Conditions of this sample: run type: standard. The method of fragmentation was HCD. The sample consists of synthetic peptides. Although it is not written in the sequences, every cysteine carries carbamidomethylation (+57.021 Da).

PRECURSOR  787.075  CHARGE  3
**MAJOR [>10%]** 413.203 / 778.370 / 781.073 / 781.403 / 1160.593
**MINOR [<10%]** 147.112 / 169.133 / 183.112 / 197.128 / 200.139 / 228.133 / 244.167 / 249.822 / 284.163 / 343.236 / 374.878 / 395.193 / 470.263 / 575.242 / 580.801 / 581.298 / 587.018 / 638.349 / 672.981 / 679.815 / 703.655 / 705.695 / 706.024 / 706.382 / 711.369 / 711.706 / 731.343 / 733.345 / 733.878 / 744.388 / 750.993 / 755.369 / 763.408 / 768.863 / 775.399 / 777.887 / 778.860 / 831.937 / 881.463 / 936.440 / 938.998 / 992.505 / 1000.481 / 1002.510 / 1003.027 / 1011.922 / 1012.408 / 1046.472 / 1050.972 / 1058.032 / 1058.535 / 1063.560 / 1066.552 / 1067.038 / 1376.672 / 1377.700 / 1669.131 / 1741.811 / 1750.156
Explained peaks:
- 147.112: y1
- 343.236: y3
- 706.382: y13^2
- 763.408: y14^2
- 831.937: y15^2
- 881.463: y16^2
- 1002.510: y18^2
- 1066.552: y19^2
- 711.369: y19^3
- 744.388: y20^3
- 228.133: b2
- 1058.032: y19-NH3^2
- 1000.481: b18-NH3^2
- 200.139: a2
- 781.073: prec-H2O^3
- 781.403: prec-NH3^3
- 169.133: internal-PV-CO
- 197.128: internal-PV
- 284.163: internal-SPV
- 711.706: y19^3 iso1
- 1058.535: y19-NH3^2 iso1
Top hit: QVQQNVHNPIRTEEGQASPVK, probability 90%
Mods: none | Chemical formula: C99H163N33O34 | Backbone bonds with an ion: 9 of 20 | Order not fixed by the main ion series: Q4-N5, P9-S18, P19-V20